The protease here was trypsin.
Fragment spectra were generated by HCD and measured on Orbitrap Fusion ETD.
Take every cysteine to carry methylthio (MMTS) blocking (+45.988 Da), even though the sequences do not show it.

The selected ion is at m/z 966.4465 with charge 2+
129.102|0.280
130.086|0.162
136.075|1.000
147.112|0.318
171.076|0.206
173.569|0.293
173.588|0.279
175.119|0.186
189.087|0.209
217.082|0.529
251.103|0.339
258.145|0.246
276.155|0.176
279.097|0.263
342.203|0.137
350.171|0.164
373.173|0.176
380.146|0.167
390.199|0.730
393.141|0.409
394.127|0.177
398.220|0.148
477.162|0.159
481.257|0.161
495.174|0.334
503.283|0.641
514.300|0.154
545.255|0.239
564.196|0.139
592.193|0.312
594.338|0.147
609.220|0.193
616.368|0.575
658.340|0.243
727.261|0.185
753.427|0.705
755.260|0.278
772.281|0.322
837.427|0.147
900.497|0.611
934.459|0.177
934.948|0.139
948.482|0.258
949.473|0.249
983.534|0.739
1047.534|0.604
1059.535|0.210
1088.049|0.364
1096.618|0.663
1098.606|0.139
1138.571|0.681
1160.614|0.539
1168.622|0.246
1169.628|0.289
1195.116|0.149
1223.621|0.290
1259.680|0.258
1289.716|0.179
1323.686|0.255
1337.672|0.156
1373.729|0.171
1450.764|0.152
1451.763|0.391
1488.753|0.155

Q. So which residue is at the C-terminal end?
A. Lysine (K).

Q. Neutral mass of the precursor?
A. First m/z − 1.00728, then × 2: 1930.878 Da.

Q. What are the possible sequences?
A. TDYDNYIM[Oxidation]FHLINEK
ID confidence: very high, 99%
Other contenders: -

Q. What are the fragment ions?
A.
m/z 147.112: y1
m/z 276.155: y2
m/z 390.199: y3
m/z 503.283: y4
m/z 616.368: y5
m/z 753.427: y6
m/z 900.497: y7
m/z 1047.534: y8
m/z 1160.614: y9
m/z 1323.686: y10
m/z 217.082: b2
m/z 380.146: b3
m/z 495.174: b4
m/z 609.220: b5
m/z 772.281: b6
m/z 129.102: y1-H2O
m/z 130.086: y1-NH3
m/z 258.145: y2-H2O
m/z 373.173: y3-NH3
m/z 983.534: y8-CH4SO
m/z 1096.618: y9-CH4SO
m/z 1259.680: y10-CH4SO
m/z 1373.729: y11-CH4SO
m/z 1488.753: y12-CH4SO
m/z 477.162: b4-H2O
m/z 592.193: b5-NH3
m/z 755.260: b6-NH3
m/z 189.087: a2
m/z 251.103: internal DY-CO
m/z 279.097: internal DY
m/z 393.141: internal YDN
m/z 394.127: internal DYD
m/z 398.220: internal FHL
m/z 545.255: internal IM[Oxidation]FH
m/z 136.075: immonium Y

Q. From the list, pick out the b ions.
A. b2, b3, b4, b5 and b6.

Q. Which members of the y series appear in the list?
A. y1, y2, y3, y4, y5, y6, y7, y8, y9 and y10.

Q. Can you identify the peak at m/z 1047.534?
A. The peak at m/z 1047.534 is the ion y8, which here means the last 8 residues (MFHLINEK), charge 1+.

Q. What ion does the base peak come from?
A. m/z 136.075 = immonium Y; the immonium ion of tyrosine.